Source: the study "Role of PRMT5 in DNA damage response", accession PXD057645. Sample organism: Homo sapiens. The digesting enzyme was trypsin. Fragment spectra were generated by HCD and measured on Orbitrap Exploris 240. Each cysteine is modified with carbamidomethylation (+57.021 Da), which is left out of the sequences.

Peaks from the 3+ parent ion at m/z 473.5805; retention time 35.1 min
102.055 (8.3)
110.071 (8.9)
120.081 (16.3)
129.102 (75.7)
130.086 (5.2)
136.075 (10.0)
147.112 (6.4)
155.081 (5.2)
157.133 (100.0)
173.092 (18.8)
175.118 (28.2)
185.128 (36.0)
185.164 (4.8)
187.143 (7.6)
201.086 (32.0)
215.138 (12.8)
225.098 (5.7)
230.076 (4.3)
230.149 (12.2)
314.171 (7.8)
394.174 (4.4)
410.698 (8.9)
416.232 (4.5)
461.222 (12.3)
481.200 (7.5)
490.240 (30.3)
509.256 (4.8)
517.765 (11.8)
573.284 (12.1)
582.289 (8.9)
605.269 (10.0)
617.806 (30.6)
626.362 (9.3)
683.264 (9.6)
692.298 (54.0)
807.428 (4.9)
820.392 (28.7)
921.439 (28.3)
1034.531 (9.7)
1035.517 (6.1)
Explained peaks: y1 (175.118), y3 (490.240), y4 (605.269), y5 (692.298), y6 (820.392), y6^2 (410.698), y7 (921.439), y7^2 (461.222), y8 (1034.531), y8^2 (517.765), y9^2 (582.289), y10^2 (617.806), b2 (185.128), y8-17^2 (509.256), y9-18^2 (573.284), a2 (157.133), int. AE-28 (173.092), int. LT-28 (187.143), int. AE (201.086), int. LT (215.138), int. TK (230.149), int. LAE (314.171), immonium E (102.055)
Possible sequences: {"ALAELTKSDWER": 0.99}
Mods: none; Molecular formula: C62H99N17O21; Calculated monoisotopic mass: 1417.7201 Da; Mass error: -0.3 ppm; Explained intensity: 73%; Residues the ladder does not order: A1-L2, W10-E11